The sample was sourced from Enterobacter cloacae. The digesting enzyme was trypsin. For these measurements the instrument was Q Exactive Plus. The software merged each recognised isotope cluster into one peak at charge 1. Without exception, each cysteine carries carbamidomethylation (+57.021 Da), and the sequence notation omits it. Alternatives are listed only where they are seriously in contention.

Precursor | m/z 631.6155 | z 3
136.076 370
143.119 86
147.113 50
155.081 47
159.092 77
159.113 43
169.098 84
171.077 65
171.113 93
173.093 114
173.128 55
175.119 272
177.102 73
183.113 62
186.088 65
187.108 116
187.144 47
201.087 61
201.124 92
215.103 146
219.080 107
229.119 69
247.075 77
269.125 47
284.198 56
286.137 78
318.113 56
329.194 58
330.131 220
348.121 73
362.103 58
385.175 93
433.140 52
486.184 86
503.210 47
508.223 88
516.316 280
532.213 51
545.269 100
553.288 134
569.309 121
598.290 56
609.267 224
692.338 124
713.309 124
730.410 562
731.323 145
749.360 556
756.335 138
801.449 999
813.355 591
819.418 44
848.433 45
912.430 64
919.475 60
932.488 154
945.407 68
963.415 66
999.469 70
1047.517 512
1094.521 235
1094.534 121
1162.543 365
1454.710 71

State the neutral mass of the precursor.
1891.825 Da, the result of (m/z minus 1.00728) times 3.

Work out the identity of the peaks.
175.12 is y1; 508.22 is y4; 609.27 is y5; 756.34 is y6; 813.36 is y7; 912.43 is y8; 999.47 is y9; 1162.54 is y10; 503.21 is b5; 731.32 is b7; 329.19 is y3-CH4SO; 545.27 is y5-CH4SO; 692.34 is y6-CH4SO; 749.36 is y7-CH4SO; 848.43 is y8-CH4SO; 269.13 is b3-H2O; 486.18 is b5-NH3; 598.29 is b6-H2O; 713.31 is b7-H2O; 963.42 is b9-H2O; 136.08 is imm. Y

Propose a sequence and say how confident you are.
QASDTIDYSVGFTDM(ox)AR 0.99

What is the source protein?
Thymidine phosphorylase (deoA, A0A156Q694), residues 376 to 392.

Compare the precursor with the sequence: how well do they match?
Taking 631.6159 as the calculated m/z, the error equals -0.6 ppm.

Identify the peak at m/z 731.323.
The signal at m/z 731.323 is annotated b7: the first 7 residues (QASDTID), charge 1+.